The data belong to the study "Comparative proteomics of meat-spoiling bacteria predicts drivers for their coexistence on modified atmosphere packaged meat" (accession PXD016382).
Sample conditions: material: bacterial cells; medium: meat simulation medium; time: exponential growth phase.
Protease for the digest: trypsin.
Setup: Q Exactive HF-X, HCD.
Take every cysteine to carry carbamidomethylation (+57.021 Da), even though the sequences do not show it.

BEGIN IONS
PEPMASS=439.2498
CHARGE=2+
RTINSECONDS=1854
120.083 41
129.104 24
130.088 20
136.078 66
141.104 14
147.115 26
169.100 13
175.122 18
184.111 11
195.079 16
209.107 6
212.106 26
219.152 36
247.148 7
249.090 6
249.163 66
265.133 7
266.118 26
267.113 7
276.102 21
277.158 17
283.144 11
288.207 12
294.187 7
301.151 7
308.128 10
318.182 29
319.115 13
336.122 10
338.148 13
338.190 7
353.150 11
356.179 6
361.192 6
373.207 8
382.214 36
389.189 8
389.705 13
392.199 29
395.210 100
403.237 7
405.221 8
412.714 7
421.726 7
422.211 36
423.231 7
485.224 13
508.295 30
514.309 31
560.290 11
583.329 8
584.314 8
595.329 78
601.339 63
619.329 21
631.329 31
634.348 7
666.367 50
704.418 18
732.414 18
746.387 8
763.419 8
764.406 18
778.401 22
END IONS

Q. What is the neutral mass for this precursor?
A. 876.485 Da, found by subtracting 1.00728 from the m/z and multiplying the difference by 2.

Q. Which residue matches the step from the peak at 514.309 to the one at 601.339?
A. Observed difference: 87.030. Matching residue: serine (S). Residue mass: 87.032.

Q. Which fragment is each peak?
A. y1 (147.115); y3 (318.182); y5 (514.309); y6 (601.339); y7 (764.406); b2 (277.158); y1-H2O (129.104); y1-NH3 (130.088); y6-H2O (583.329); y6-NH3 (584.314); y7-H2O (746.387); a2 (249.163); imm(Y) (136.078)

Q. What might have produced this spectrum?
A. IYSPVNGK (confident)

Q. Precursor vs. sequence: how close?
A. By calculation the m/z is 439.2425, which means an error of +16.5 ppm.

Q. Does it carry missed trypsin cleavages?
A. No, none.

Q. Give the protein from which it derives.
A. PTS N-acetylglucosamine transporter subunit IIABC (CKN69_05690, A0A5E9H5C4, Carnobacterium divergens), residues 58 to 65.

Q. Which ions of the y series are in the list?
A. y1, y3, y5, y6 and y7.